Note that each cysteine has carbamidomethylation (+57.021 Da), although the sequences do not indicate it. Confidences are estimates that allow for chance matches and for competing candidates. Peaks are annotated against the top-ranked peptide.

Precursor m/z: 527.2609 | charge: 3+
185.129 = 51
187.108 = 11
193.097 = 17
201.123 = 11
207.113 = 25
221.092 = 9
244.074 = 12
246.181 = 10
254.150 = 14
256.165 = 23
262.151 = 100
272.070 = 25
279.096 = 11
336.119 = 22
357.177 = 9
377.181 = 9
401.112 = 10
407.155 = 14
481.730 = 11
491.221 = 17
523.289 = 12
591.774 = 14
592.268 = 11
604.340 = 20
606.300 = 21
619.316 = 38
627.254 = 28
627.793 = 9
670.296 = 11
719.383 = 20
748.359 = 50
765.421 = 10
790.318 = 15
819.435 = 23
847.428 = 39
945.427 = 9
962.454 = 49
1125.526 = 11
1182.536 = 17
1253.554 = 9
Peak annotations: 262.151 [y2]; 377.181 [y3]; 491.221 [y4]; 619.316 [y5]; 748.359 [y6]; 847.428 [y7]; 962.454 [y8]; 481.730 [y8²⁺]; 1125.526 [y9]; 1182.536 [y10]; 591.774 [y10²⁺]; 185.129 [b2]; 256.165 [b3]; 945.427 [y8-NH3]; 193.097 [int. GY-CO]; 221.092 [int. GY]; 279.096 [int. YD]; 336.119 [int. GYD]; 407.155 [int. AGYD]
Top hit: ALAAAGYDVEKNN[Deamidated]SR (98%)
Elemental formula: C66H106N20O25; Calculated mass: 1578.7638 Da; Matched intensity: 62%; Bond coverage: 11 of 14; Precursor neutral mass: 1578.761 Da

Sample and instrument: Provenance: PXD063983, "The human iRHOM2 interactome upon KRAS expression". The origin of the sample is Homo sapiens. Experimental condition: material: cells (anti-HA immunoprecipitate); genotype: HA-iRhom2 wild type; treatment: KRAS G12V expression; medium: DMEM high glucose with 10% FBS; extract: anti-HA pull-down, on-bead tryptic digest. Enzymatic digestion was performed using trypsin. MS2 spectra: HCD, acquired on Q Exactive.